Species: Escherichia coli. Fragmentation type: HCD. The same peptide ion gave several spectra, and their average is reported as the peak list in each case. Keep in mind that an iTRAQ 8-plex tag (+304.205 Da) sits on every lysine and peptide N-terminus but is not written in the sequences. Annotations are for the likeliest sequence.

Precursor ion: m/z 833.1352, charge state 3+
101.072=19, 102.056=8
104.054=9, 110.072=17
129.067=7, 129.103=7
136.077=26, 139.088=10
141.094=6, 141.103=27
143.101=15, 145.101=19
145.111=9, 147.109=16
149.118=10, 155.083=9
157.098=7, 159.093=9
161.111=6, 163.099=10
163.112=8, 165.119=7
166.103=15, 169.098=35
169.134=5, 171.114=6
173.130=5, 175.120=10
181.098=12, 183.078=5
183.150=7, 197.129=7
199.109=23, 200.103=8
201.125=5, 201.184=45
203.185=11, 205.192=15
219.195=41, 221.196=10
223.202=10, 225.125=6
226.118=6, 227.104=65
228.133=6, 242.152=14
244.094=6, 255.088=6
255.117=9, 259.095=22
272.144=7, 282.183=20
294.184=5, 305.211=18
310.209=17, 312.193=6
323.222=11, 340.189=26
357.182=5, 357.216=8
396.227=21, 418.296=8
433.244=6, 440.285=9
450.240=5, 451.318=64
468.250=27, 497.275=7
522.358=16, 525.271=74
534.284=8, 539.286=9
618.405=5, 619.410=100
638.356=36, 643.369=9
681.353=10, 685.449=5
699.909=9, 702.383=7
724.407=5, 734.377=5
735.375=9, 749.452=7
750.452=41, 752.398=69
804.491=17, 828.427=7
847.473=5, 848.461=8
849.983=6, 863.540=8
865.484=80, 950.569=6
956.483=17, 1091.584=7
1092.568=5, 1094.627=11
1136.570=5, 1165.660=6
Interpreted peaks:
101.07 → immonium Q
305.21 → tag ion
451.32 → y1
522.36 → y2
534.28 → b3
681.35 → b4
804.49 → y5
828.43 → b5
956.48 → b6
1136.57 → b8-H2O
Matches: {"GGN(deam)FFQPTILVDVPANAK": "90%"}
Mods: deamidation on N3; Molecular formula: C101[13C]14H181N27[15N]2O32; Matched intensity: 12%; Protein match: Succinate-semialdehyde dehydrogenase [NADP(+)] GabD (gabD, P25526); Protein positions: 364-381; Stretches of unproven order: G1-N3, P7-V13, P14-N16